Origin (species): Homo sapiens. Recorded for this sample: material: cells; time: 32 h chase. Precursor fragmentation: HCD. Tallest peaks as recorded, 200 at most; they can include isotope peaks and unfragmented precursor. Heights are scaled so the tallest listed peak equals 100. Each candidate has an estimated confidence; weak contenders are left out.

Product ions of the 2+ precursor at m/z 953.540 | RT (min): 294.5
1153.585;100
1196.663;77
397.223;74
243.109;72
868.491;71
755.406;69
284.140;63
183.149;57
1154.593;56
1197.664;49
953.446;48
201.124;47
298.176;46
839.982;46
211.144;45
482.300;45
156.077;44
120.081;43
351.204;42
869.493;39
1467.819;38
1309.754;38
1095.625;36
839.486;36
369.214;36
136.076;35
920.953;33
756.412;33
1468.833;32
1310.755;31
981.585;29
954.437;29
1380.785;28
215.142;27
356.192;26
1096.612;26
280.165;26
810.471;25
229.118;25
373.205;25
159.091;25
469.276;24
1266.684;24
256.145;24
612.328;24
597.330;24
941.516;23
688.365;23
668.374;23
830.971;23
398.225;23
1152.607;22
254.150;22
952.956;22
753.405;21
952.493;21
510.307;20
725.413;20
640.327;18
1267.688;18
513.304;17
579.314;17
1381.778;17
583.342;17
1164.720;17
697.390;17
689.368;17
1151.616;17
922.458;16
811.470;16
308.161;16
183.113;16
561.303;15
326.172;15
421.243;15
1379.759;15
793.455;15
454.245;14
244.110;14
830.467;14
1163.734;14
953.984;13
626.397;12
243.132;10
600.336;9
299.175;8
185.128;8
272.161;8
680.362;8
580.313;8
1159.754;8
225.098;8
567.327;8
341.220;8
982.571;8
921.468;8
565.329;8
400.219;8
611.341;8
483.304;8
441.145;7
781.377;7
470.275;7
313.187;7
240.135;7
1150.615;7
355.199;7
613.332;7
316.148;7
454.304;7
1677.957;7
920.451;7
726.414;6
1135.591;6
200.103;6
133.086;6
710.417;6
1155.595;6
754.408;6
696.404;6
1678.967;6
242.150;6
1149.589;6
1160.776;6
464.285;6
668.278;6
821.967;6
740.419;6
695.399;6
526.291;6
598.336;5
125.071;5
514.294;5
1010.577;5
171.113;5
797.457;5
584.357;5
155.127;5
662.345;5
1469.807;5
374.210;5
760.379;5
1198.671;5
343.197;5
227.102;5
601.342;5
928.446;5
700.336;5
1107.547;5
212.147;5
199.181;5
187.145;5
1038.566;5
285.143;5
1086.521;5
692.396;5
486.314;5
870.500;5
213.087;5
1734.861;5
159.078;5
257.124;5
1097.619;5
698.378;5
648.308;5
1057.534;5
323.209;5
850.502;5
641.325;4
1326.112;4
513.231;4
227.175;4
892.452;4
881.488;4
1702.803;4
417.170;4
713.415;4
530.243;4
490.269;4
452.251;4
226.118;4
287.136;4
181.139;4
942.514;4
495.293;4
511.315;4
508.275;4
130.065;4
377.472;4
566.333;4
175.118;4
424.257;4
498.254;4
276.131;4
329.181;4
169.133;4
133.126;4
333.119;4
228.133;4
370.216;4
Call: EVPLSALTNILSAQLISH (secure)
Modified residues: none
Calculated mass: 1905.0571 Da
Bond coverage: 16 of 17
Protein match: Plasminogen activator inhibitor 1 (SERPINE1, P05121)
Residues: 267-284
Species: Homo sapiens
Observed mass: 1905.065 Da
Order not shown by the fragments: E1-V2
Identified fragments: y11 = 1196.663; y2 = 243.109; y8 = 868.491; y7 = 755.406; y11 M+1 = 1197.664; a2 = 201.124; a3 = 298.176; y16 2+ M+1 = 839.982; int. PLSAL = 482.300; y1 = 156.077; y8 M+1 = 869.493; y14 = 1467.819; b13 = 1309.754; y10 = 1095.625; y16 2+ = 839.486; int. PLSA = 369.214; y7 M+1 = 756.412; y14 M+1 = 1468.833; b13 M+1 = 1310.755; y9 = 981.585; y13 = 1380.785; y3 = 356.192; b2 = 229.118; y4 = 469.276; b6 = 597.330; y6 = 668.374; y16-NH3 2+ = 830.971; int. LSA-H2O = 254.150; y14-H2O 2+ = 725.413; b6-H2O = 579.314; y13 M+1 = 1381.778; int. PLSALT = 583.342; b3-H2O = 308.161; b3 = 326.172; b4-H2O = 421.243; b8-H2O = 793.455; y2 M+1 = 244.110; y16-H2O 2+ = 830.467; int. LSA = 272.161; b6-H2O M+1 = 580.313; y2-H2O = 225.098; int. NIL = 341.220; int. ALTN = 400.219; int. PLSAL M+1 = 483.304; int. AQL = 313.187; y16 = 1677.957; b7 = 710.417; y16 M+1 = 1678.967; b5 = 526.291; b6 M+1 = 598.336; y11 M+2 = 1198.671; b7-H2O = 692.396; y8 M+2 = 870.500; int. SAQ = 287.136; b5-H2O = 508.275; int. LTN = 329.181; int. PLSA M+1 = 370.216